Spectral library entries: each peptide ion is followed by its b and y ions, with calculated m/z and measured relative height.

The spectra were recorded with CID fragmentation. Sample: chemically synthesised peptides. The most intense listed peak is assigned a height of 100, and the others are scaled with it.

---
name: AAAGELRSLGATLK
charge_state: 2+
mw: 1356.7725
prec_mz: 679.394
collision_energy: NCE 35
peak_mz: [214.119, 260.197, 271.140, 361.245, 400.183, 432.282, 435.246, 463.756, 479.806, 489.303, 499.275, 513.267, 544.327, 549.799, 572.838, 602.387, 606.341, 608.356, 643.875, 669.368, 689.419, 756.400, 845.520, 869.484, 926.505, 958.604, 997.543, 1087.647, 1098.590, 1144.668, 1211.674, 1215.706]
h: [2.0, 17.0, 2.0, 22.0, 6.0, 8.0, 3.0, 8.0, 25.0, 31.0, 6.0, 4.0, 3.0, 9.0, 23.0, 8.0, 3.0, 70.0, 23.0, 19.0, 16.0, 12.0, 18.0, 51.0, 26.0, 30.0, 66.0, 6.0, 88.0, 12.0, 100.0, 10.0]
ion: ["b3", "y2", "b4", "y3", "b5", "y4", "b9^2", "b10^2", "y9^2", "y5", "b11^2", "b6", "y10^2", "b12^2", "y11^2", "y6", "b13^2", "y12^2", "y13^2", "b7", "y7", "b8", "y8", "b9", "b10", "y9", "b11", "y10", "b12", "y11", "b13", "y12"]

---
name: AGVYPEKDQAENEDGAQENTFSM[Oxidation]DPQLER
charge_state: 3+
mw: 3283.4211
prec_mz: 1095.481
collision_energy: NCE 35
peak_mz: [391.198, 417.246, 545.304, 569.763, 617.293, 620.287, 642.357, 677.309, 716.323, 741.830, 745.388, 757.384, 773.836, 805.859, 837.866, 841.378, 860.415, 869.889, 901.895, 904.419, 927.402, 966.416, 988.473, 991.451, 1023.438, 1048.945, 1059.510, 1073.962, 1113.466, 1138.520, 1147.496, 1148.985, 1188.553, 1191.012, 1213.014, 1239.567, 1264.530, 1270.528, 1302.596, 1322.043, 1334.575, 1353.610, 1370.569, 1431.639, 1434.599, 1447.623, 1482.653, 1491.141, 1529.154, 1546.666, 1555.662, 1603.687, 1610.712, 1674.724, 1681.749, 1738.770, 1802.783, 1853.797, 1931.825]
h: [4.0, 6.0, 2.0, 2.0, 3.0, 2.0, 100.0, 2.0, 3.0, 2.0, 4.0, 36.0, 4.0, 15.0, 7.0, 6.0, 9.0, 15.0, 13.0, 21.0, 16.0, 32.0, 12.0, 99.0, 24.0, 16.0, 14.0, 39.0, 2.0, 63.0, 25.0, 9.0, 19.0, 5.0, 4.0, 26.0, 7.0, 3.0, 9.0, 74.0, 6.0, 37.0, 2.0, 18.0, 12.0, 64.0, 33.0, 14.0, 3.0, 28.0, 23.0, 5.0, 8.0, 14.0, 1.0, 3.0, 4.0, 1.0, 3.0]
ion: ["b4", "y3", "y4", "y9^2", "b6", "y10^2", "y5", "y11^2", "b13^2", "y12^2", "b7", "y6", "b14^2", "y13^2", "b16^2", "y14^2", "b8", "y15^2", "b17^2", "y7", "y16^2", "b18^2", "b9", "y8", "b19^2", "y18^2", "b10", "b20^2", "y19^2", "y9", "b21^2", "y20^2", "b11", "b22^2", "y21^2", "y10", "b23^2", "y22^2", "b12", "b24^2", "y23^2", "y11", "b25^2", "b13", "b26^2", "y25^2", "y12", "b27^2", "y26^2", "b14", "b28^2", "b15", "y13", "b16", "y14", "y15", "b17", "y16", "b18"]

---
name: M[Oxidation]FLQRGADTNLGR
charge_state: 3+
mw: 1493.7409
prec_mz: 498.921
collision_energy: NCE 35
peak_mz: [232.140, 295.111, 345.224, 346.681, 375.192, 408.195, 410.710, 459.267, 468.224, 480.254, 518.748, 536.254, 544.284, 560.315, 575.769, 600.826, 632.311, 674.360, 675.342, 803.401]
h: [6.2, 21.9, 12.5, 6.2, 6.2, 21.9, 18.8, 18.8, 21.9, 28.1, 6.2, 9.4, 50.0, 18.8, 9.4, 100.0, 6.2, 34.4, 31.2, 3.1]
ion: ["y2", "b2", "y3", "b5^2", "b6^2", "b3", "b7^2", "y4", "b8^2", "y9^2", "b9^2", "b4", "y10^2", "y5", "b10^2", "y11^2", "b11^2", "y12^2", "y6", "y8"]

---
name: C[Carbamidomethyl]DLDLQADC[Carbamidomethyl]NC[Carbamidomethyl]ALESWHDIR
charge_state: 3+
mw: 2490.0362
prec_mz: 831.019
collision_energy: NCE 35
peak_mz: [276.065, 288.203, 389.149, 403.230, 407.204, 504.176, 528.267, 540.289, 563.786, 617.260, 643.801, 700.822, 726.368, 745.319, 780.838, 813.400, 816.356, 838.351, 873.870, 931.383, 937.899, 942.443, 994.441, 1044.914, 1051.955, 1055.527, 1091.413, 1102.427, 1108.497, 1126.564, 1158.970, 1166.010, 1205.456, 1286.595, 1400.638]
h: [8.0, 17.0, 14.0, 4.0, 3.0, 25.0, 3.0, 4.0, 2.0, 16.0, 5.0, 8.0, 5.0, 19.0, 21.0, 32.0, 12.0, 6.0, 100.0, 7.0, 71.0, 10.0, 56.0, 4.0, 79.0, 4.0, 5.0, 17.0, 43.0, 4.0, 5.0, 7.0, 3.0, 1.0, 2.0]
ion: ["b2", "y2", "b3", "y3", "y6^2", "b4", "y8^2", "y4", "y9^2", "b5", "y10^2", "y11^2", "y5", "b6", "y12^2", "y6", "b7", "y13^2", "y14^2", "b8", "y15^2", "y7", "y16^2", "b17^2", "y17^2", "y8", "b9", "b18^2", "y18^2", "y9", "b19^2", "y19^2", "b10", "y10", "y11"]

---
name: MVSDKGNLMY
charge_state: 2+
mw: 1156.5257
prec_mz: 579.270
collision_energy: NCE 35
peak_mz: [182.081, 231.116, 313.122, 318.148, 423.213, 426.206, 433.175, 488.733, 513.750, 561.270, 597.270, 725.365, 732.334, 840.392, 845.419, 927.424, 976.459, 1026.492]
h: [22.0, 25.0, 28.0, 2.0, 15.0, 4.0, 4.0, 71.0, 2.0, 13.0, 2.0, 2.0, 8.0, 6.0, 76.0, 100.0, 78.0, 6.0]
ion: ["y1", "b2", "y2", "b3", "b8^2", "y3", "b4", "b9^2", "y9^2", "b5", "y5", "y6", "b7", "y7", "b8", "y8", "b9", "y9"]

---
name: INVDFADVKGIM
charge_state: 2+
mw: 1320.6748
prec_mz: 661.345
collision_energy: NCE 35
peak_mz: [228.134, 263.142, 320.164, 327.203, 331.681, 442.230, 448.259, 498.247, 501.766, 530.277, 547.327, 586.819, 589.298, 604.803, 733.391, 775.362, 874.430, 880.460, 995.487, 1002.525, 1059.547, 1094.555, 1172.631, 1208.598]
h: [33.3, 3.7, 3.7, 16.7, 3.7, 22.2, 50.0, 9.3, 7.4, 31.5, 61.1, 100.0, 33.3, 25.9, 85.2, 18.5, 37.0, 57.4, 98.1, 18.5, 37.0, 85.2, 77.8, 9.3]
ion: ["b2", "y2", "y3", "b3", "y6^2", "b4", "y4", "y9^2", "b9^2", "b10^2", "y5", "b11^2", "b5", "y11^2", "y7", "b7", "b8", "y8", "y9", "b9", "b10", "y10", "b11", "y11"]

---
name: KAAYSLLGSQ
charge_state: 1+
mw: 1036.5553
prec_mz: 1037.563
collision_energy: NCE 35
peak_mz: [404.214, 434.240, 517.298, 521.272, 604.330, 634.356, 747.440, 767.393, 804.461, 838.430, 891.493, 909.468]
h: [2.0, 6.0, 2.0, 7.0, 6.0, 32.0, 99.0, 6.0, 41.0, 6.0, 100.0, 15.0]
ion: ["y4", "b4", "y5", "b5", "y6", "b6", "b7", "y7", "b8", "y8", "b9", "y9"]